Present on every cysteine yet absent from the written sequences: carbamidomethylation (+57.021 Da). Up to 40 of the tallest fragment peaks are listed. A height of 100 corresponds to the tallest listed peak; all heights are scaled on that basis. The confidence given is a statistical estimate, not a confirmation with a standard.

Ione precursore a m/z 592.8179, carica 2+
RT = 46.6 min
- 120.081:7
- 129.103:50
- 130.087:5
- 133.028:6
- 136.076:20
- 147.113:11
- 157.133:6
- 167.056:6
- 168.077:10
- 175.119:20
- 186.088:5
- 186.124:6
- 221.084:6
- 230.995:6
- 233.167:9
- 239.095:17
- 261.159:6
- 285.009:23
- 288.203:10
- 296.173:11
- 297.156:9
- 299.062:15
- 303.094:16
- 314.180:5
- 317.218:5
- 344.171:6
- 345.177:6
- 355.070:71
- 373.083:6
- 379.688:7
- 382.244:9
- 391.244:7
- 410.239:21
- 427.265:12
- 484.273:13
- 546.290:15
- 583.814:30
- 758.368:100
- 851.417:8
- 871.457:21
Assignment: QGKIPDEELR 0.99
Mods: none | Intensity explained: 45% | Bond coverage: 6 of 9 | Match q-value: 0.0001 | Measured neutral mass: 1183.621 Da
Peak assignments:
  175.12 y1
  288.20 y2
  546.29 y4
  758.37 y6
  379.69 y6 2+
  871.46 y7
  186.09 b2
  314.18 b3
  427.27 b4
  168.08 b2-H2O
  296.17 b3-H2O
  297.16 b3-NH3
  410.24 b4-NH3
  583.81 p-H2O 2+
  186.12 int GK

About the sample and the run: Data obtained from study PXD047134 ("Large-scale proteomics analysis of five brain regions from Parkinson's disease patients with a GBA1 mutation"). In terms of species, the sample is from Homo sapiens. Sample conditions: material: brain tissue; clinical group: idiopathic Parkinson's disease. The digest was prepared with trypsin. Note that the data were acquired on Q Exactive HF with HCD fragmentation.